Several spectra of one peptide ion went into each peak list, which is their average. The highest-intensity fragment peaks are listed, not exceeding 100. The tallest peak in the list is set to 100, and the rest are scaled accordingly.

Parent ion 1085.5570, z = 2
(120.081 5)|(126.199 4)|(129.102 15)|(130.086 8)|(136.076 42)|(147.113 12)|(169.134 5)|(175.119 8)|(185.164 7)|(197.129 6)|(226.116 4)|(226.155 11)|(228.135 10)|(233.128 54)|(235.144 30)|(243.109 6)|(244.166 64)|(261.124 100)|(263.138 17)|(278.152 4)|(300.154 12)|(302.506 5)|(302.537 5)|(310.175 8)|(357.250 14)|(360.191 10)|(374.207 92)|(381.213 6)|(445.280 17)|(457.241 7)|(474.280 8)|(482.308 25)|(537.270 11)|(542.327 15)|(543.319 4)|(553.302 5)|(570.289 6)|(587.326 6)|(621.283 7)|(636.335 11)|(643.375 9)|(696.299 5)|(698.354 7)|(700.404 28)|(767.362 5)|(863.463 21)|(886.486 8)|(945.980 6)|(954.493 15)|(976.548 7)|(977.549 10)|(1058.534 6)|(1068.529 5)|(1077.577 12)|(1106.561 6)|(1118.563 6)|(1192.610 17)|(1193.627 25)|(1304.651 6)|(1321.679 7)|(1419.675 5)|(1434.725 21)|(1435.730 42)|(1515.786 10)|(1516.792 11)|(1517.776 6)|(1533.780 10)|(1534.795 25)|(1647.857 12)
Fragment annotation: y1 +K (147.113); y2 +P (244.166); y3 +L (357.250); y5 +GQ (542.327); y6 +T (643.375); y7 +G (700.404); y8 +Y (863.463); y9 +L (976.548); y10 +T (1077.577); y11 +D (1192.610); y14 +VN(+0.98)Q (1534.795); y15 +L (1647.857); y17 2+ +PY (954.493); b2 +YV (263.138); b3 +P (360.191); b5 +YL (636.335); y1-H2O (129.102); y1-NH3 (130.086); y2-H2O (226.155); y17-NH3 2+ (945.980); a2 (235.144); internal-VP-CO (169.134); internal-VP (197.129); internal-PY-CO (233.128); internal-PY (261.124); internal-PYL (374.207); imm(Y) (136.076); y11 iso1 (1193.627)
Match: YVPYLVN(+0.98)QDTLYGTGQLPK - 0.55; else YVPYLVNQ(+0.98)DTLYGTGQLPK - 0.40
Protein: Serine--tRNA ligase (serS, P0A8L1)
Protein positions: 194-212

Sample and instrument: The sample material stems from Escherichia coli. Fragmented by HCD.